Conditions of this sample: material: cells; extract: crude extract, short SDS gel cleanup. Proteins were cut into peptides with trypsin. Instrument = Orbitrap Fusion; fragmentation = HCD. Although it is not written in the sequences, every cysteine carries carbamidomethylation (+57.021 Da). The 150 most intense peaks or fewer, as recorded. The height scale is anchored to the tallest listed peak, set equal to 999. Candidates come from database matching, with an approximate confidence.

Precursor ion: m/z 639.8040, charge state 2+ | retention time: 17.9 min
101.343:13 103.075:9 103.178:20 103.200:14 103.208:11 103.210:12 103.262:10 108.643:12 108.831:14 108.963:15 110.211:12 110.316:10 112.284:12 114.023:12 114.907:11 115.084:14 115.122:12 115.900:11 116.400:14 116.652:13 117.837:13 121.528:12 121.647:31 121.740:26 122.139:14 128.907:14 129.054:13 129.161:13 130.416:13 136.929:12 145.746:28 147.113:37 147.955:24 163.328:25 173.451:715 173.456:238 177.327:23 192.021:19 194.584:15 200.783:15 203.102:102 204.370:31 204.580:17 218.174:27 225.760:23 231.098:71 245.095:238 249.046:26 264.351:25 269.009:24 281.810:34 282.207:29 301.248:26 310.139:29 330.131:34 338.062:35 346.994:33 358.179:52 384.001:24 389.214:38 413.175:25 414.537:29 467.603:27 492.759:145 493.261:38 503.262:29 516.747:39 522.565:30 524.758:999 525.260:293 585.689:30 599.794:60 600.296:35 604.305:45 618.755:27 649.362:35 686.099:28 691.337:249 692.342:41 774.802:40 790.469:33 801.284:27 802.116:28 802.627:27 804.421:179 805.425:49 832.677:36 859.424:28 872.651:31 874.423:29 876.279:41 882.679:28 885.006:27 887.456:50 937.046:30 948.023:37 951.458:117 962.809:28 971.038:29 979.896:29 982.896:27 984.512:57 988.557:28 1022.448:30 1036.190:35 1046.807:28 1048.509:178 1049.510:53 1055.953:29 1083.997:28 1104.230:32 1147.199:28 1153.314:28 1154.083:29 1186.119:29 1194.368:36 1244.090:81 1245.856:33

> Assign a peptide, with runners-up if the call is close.
TEPM[+15.9949]ISSQNQK
Estimated confidence: 99%

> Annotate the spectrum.
524.758 y9 2+ | 525.260 y9 2+ isotope | 691.337 y6 | 804.421 y7 | 1048.509 y9 | 492.759 y9-CH4SO 2+ | 951.458 y8 | 203.102 a2 | 231.098 b2 | 984.512 y9-CH4SO | 1049.510 y9 isotope | 358.179 internal-PM[+15.9949]I | 887.456 y8-CH4SO | 805.425 y7 isotope | 604.305 y5 | 692.342 y6 isotope | 493.261 y9-CH4SO 2+ isotope | 389.214 y3 | 147.113 y1 | 310.139 b3-H2O

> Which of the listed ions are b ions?
b2.